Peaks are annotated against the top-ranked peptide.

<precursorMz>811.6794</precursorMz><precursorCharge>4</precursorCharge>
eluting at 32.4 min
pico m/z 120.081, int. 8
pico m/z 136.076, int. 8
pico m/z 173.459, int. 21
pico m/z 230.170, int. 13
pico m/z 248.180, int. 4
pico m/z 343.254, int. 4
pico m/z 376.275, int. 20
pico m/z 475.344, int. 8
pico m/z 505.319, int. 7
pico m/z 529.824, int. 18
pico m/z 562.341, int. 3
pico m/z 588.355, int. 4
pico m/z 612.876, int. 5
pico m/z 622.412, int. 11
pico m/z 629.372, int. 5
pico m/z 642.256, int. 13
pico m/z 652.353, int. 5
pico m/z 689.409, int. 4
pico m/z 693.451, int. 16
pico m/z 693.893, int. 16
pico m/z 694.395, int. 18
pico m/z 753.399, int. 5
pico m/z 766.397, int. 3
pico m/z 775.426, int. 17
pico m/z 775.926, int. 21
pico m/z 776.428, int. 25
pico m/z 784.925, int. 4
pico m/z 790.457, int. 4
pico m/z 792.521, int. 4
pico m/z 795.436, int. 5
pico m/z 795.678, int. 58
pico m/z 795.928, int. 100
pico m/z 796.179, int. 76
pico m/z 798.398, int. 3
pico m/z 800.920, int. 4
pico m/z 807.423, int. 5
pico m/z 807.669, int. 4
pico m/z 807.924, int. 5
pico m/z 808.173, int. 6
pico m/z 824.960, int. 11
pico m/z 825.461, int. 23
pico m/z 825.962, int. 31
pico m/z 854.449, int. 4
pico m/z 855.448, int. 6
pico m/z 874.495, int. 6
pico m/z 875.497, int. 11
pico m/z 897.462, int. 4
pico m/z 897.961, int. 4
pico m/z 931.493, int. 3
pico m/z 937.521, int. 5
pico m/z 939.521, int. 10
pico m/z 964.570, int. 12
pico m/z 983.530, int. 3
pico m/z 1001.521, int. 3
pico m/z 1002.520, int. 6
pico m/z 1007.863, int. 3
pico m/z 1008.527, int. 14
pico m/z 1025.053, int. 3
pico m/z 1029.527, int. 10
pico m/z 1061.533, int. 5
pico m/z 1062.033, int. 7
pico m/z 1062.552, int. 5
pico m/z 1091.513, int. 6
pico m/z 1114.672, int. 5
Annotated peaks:
| m/z | ion |
|---|---|
| 120.081 | immonium F |
| 136.076 | immonium Y |
| 230.170 | intact tag |
| 343.254 | b1 |
| 376.275 | y1 |
| 505.319 | y2 |
| 529.824 | b5++ |
| 588.355 | y3-CH4SO |
| 629.372 | b8++ |
| 652.353 | y3 |
| 693.893 | b9++ |
| 694.395 | b9++ iso1 |
| 753.399 | y4 |
| 766.397 | y12-CH4SO++ |
| 775.426 | b10++ |
| 775.926 | b10++ iso1 |
| 776.428 | b10++ iso2 |
| 790.457 | y5-CH4SO |
| 795.678 | precursor-CH4SO++++ |
| 795.928 | precursor-CH4SO++++ iso1 |
| 796.179 | precursor-CH4SO++++ iso2 |
| 798.398 | y12++ |
| 807.423 | precursor-NH3++++ |
| 807.669 | precursor-NH3++++ iso1 |
| 807.924 | precursor-NH3++++ iso2 |
| 808.173 | precursor-NH3++++ iso3 |
| 824.960 | b11++ |
| 854.449 | y5 |
| 874.495 | b12++ |
| 937.521 | y6-CH4SO |
| 1001.521 | y6 |
First choice: [TMT6plex]-IK[TMT6plex]WGDAGAEYVVESTGVFTTM[Oxidation]EK[TMT6plex] with a sodium ion in place of a proton (+21.982 Da); the site is not settled
Est. probability: 90%
Competing matches: n/a
Protein match: Glyceraldehyde-3-phosphate dehydrogenase (GAPDH, P04406)
Residues: 85-107
Neutral mass: 3242.688 Da

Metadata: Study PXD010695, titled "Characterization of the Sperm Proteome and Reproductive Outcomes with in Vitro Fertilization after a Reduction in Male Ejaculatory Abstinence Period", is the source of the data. Organism of origin: Homo sapiens. Sample details: material: sperm from semen; clinical group: normal. The protein sample was treated with trypsin for digestion. Tandem mass spectra were obtained on Orbitrap Fusion by means of HCD fragmentation.